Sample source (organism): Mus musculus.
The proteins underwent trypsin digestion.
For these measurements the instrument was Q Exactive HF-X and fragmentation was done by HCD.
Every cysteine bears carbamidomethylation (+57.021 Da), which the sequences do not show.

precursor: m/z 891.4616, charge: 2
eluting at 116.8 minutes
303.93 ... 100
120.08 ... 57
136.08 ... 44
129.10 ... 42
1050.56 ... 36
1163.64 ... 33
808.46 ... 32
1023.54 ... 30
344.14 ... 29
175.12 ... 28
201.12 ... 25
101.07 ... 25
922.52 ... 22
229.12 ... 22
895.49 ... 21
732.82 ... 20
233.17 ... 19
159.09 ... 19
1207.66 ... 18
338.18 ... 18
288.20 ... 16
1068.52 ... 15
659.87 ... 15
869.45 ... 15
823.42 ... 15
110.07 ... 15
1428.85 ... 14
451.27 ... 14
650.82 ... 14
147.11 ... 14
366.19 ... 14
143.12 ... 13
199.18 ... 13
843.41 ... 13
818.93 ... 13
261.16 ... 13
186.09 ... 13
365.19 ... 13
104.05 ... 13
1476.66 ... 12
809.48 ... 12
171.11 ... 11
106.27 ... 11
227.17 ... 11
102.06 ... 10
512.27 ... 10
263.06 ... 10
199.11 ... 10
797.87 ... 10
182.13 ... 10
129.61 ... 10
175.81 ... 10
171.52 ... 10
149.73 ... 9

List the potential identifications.
DLDFQLQNPFLLYR, probability 90%

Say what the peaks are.
imm. Q = 101.07, imm. F = 120.08, imm. Y = 136.08, y(1) = 175.12, a(2) = 201.12, b(2) = 229.12, y(2) = 338.18, b(3) = 344.14, y(3) = 451.27, y(6) = 808.46, y(7) = 922.52, y(8) = 1050.56, y(9) = 1163.64

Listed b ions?
b2 and b3.